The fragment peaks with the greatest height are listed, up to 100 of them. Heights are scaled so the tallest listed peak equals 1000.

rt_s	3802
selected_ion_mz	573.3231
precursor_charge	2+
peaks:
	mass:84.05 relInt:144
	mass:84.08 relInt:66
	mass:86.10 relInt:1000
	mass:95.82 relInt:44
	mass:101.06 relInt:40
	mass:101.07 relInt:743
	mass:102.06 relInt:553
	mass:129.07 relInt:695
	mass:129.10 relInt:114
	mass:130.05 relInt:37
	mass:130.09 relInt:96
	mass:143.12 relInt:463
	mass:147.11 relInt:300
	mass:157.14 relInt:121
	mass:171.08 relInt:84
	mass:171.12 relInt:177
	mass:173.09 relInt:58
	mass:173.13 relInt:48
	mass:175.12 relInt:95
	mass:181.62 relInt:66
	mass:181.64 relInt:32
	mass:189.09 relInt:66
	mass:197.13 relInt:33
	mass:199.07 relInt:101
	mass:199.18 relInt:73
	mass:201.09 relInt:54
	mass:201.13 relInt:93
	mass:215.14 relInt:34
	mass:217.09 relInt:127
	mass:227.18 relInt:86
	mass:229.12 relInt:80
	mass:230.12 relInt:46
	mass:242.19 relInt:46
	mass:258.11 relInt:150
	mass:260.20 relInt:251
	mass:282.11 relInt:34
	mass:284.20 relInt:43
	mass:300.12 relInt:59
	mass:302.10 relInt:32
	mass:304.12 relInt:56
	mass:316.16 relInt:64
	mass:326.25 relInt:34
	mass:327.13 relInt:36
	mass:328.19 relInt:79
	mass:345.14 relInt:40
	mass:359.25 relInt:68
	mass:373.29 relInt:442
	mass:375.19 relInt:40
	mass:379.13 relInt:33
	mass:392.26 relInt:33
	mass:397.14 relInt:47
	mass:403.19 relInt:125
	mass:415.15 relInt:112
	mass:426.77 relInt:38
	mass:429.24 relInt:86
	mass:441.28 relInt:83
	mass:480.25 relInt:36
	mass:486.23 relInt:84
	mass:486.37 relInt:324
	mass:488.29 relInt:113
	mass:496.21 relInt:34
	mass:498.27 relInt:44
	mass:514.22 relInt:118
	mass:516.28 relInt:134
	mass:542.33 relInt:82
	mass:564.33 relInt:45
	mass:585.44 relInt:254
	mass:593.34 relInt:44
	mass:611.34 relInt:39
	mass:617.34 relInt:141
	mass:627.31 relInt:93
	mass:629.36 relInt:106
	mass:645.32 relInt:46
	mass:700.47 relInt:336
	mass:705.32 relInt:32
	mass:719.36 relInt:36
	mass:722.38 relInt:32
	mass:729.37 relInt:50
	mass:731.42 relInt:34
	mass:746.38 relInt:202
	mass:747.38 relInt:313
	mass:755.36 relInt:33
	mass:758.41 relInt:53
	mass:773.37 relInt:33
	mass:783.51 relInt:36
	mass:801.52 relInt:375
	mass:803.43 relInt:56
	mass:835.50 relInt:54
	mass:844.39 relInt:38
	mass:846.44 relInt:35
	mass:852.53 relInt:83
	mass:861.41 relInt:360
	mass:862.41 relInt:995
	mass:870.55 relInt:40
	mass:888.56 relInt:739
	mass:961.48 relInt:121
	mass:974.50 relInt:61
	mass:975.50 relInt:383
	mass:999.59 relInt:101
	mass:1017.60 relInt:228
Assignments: y1 +K (147.11) | y2 +L (260.20) | y3 +L (373.29) | y4 +I (486.37) | y5 +V (585.44) | y6 +D (700.47) | y7 +T (801.52) | y8 +S (888.56) | y9 +E (1017.60) | b2 +GA (129.07) | b3 +E (258.11) | b4 +S (345.14) | b8 (773.37) | y1-H2O (129.10) | y1-NH3 (130.09) | y2-H2O (242.19) | y7-H2O (783.51) | y7-H2O^2 (392.26) | y8-H2O (870.55) | y9-H2O (999.59) | b4-H2O (327.13) | b8-H2O (755.36) | a2 (101.07) | a3 (230.12) | parent-H2O^2 (564.33) | int(ST-H2O) (171.08) | int(AE-CO) (173.09) | int(ST) (189.09) | int(ES-H2O) (199.07) | int(IL-CO) (199.18) | int(AE) (201.09) | int(ES) (217.09) | int(IL) (227.18) | int(STD) (304.12) | int(TDV) (316.16) | int(DVI) (328.19) | int(STDV) (403.19) | int(TDVI) (429.24) | int(DVIL) (441.28) | immonium E-H2O (84.05) | immonium K-NH3 (84.08) | immonium L/I (86.10) | immonium E (102.06)
Candidate sequences:
* GAESTDVILLK: confident
Precursor mass error: -2.0 ppm
Explained intensity: 59%
Bond coverage: 9 of 10
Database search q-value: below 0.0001
Observed mass: 1144.632 Da
Residues whose order the peaks leave open: G1-A2
Probable second peptide in the scan: GLIDEEELAR, 2+, precursor 572.79. Ions: b2 (171.12) | y1 (175.12) | b3 (284.20) | y3 (359.25) | y4 (488.29) | y5 (617.34) | y6 (746.38) | y7 (861.41) | y8 (974.50)

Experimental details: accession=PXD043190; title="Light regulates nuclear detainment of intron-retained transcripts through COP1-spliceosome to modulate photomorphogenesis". The biological material was derived from Arabidopsis thaliana. Experimental condition: genotype: DCS1 overexpression (YFP tag); treatment: immunoprecipitation bait DCS1 (YFP tag). Enzyme: trypsin. How were the spectra acquired? On Orbitrap Fusion, using HCD.